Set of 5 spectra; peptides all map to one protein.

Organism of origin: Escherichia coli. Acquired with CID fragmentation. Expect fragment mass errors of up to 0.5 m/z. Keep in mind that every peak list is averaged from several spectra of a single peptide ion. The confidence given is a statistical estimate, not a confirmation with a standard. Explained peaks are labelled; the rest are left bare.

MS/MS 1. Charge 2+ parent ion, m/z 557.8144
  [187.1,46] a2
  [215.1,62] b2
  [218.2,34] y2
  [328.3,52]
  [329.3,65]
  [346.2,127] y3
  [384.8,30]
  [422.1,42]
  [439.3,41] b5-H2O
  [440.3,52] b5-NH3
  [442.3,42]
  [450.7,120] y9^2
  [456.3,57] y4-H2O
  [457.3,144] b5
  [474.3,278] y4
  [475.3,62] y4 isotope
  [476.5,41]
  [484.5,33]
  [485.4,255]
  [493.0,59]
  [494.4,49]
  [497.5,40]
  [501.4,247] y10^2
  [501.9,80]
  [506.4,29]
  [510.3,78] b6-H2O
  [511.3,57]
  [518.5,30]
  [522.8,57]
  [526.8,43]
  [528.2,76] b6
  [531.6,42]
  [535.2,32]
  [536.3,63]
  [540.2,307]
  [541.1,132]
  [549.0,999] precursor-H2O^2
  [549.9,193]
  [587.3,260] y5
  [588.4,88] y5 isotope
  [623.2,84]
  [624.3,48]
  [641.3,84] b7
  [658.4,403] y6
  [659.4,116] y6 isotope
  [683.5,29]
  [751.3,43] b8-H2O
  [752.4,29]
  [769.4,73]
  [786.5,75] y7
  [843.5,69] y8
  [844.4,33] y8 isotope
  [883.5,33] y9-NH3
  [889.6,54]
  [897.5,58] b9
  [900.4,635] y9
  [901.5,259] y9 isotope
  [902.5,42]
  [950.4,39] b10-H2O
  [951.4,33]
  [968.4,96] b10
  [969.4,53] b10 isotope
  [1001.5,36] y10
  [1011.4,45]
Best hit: LTGGQALQQAK (firm, 99%)

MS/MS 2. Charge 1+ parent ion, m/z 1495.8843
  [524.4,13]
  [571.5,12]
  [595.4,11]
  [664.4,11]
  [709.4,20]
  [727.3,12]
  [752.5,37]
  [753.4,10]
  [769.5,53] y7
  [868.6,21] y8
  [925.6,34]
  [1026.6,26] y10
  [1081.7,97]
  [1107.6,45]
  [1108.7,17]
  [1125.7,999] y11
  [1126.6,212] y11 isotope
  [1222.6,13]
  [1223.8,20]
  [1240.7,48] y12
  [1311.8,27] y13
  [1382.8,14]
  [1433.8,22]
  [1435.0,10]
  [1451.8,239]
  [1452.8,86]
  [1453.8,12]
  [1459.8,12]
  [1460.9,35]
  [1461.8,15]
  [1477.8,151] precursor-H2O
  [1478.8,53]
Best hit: LAADVTGVPTLLVAR (firm, 99%)

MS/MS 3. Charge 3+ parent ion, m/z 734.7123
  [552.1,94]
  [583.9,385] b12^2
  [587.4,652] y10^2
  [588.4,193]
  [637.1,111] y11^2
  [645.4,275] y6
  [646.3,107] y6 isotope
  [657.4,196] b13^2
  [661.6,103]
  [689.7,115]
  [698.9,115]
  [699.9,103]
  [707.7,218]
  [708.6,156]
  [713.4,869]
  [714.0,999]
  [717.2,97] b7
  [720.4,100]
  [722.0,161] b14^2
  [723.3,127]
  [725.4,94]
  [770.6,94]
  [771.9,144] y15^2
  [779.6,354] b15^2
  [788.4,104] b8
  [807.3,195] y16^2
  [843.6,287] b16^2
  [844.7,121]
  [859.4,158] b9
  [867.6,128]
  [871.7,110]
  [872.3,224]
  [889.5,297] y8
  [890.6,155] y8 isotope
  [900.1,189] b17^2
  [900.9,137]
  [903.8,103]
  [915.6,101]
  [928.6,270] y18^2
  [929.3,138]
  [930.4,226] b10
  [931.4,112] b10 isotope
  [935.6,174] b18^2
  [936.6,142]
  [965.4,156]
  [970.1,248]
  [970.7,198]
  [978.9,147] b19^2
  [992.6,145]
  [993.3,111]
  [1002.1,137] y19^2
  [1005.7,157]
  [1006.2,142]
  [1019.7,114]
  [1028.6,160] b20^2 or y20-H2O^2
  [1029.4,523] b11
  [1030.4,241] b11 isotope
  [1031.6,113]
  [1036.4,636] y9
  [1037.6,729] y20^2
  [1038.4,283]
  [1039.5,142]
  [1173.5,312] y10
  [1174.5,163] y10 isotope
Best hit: KAM(ox)IEAGAAAVHFEDQLASVK (firm, 99%)

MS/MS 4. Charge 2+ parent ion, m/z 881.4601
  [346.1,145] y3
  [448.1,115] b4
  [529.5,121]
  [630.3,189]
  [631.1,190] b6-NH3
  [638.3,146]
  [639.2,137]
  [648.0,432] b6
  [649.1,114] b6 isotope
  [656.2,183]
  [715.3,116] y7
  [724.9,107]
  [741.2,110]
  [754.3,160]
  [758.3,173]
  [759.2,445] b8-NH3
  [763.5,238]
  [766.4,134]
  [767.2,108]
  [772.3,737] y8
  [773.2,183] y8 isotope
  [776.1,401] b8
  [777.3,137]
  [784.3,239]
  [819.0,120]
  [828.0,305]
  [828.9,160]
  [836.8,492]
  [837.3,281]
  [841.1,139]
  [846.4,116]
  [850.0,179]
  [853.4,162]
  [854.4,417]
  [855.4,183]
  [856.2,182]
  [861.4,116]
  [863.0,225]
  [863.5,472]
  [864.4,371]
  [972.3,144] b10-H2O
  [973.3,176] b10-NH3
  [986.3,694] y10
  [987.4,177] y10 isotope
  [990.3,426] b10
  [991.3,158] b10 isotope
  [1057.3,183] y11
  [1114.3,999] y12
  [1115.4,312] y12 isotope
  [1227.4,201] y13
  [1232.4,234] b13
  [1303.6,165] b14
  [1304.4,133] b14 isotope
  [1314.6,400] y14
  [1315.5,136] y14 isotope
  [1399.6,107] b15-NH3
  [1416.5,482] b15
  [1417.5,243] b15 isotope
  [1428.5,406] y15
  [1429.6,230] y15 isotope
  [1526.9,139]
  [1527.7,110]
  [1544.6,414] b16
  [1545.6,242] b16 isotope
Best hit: GYINSLGALTGGQALQQA (firm, 99%)

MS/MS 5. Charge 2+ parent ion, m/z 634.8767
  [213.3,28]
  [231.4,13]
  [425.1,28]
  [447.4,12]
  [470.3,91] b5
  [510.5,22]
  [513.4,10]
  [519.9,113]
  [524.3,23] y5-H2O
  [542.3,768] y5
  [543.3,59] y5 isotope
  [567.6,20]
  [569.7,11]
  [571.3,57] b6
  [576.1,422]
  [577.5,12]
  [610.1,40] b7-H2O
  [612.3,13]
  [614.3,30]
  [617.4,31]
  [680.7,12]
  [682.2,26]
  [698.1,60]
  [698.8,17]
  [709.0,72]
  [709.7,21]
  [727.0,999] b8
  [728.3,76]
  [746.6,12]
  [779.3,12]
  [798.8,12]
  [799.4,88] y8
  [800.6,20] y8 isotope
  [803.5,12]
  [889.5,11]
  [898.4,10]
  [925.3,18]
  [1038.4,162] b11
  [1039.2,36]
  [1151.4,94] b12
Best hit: LAADVTGVPTLLV (firm, 99%)

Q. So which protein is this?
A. Isocitrate lyase (aceA, P0A9G6).

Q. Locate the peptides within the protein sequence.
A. GYINSLGALTGGQALQQA (64-81), LTGGQALQQAK (72-82), KAMIEAGAAAVHFEDQLASVK (173-193), LAADVTGVPTLLV (218-230), LAADVTGVPTLLVAR (218-232).

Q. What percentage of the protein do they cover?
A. They cover 55 of 434 residues (13%).